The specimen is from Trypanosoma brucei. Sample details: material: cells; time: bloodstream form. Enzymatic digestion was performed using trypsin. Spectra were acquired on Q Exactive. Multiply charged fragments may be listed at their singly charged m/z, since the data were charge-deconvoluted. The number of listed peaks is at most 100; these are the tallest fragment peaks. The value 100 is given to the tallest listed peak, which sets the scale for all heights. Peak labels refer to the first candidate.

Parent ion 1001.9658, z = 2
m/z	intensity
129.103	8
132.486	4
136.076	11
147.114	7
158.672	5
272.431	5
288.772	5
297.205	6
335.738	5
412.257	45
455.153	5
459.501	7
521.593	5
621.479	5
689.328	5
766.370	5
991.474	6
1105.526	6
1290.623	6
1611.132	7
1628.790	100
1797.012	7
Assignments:
m/z 129.103: y1-H2O
m/z 136.076: imm Y
m/z 147.114: y1
m/z 412.257: y4
m/z 689.328: y12++
m/z 766.370: y14++
m/z 991.474: y9
m/z 1290.623: y11
m/z 1628.790: y15
What it could be:
* VC[Carbamidomethyl]DPPGSWIC[Carbamidomethyl]AGQYPPAK, probability 90%
Elemental formula: C89H131N23O26S2; Error: +4.7 ppm; Intensity explained: 73%; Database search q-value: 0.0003; Source protein: dolichyl-diphosphooligosaccharide--protein glycotransferase (Tb05.28F8.510, Q57W34); Taxon: Trypanosoma brucei; Order not fixed by the main ion series: V1-D3, P5-G6, W8-I9, C10-Y14, P15-A17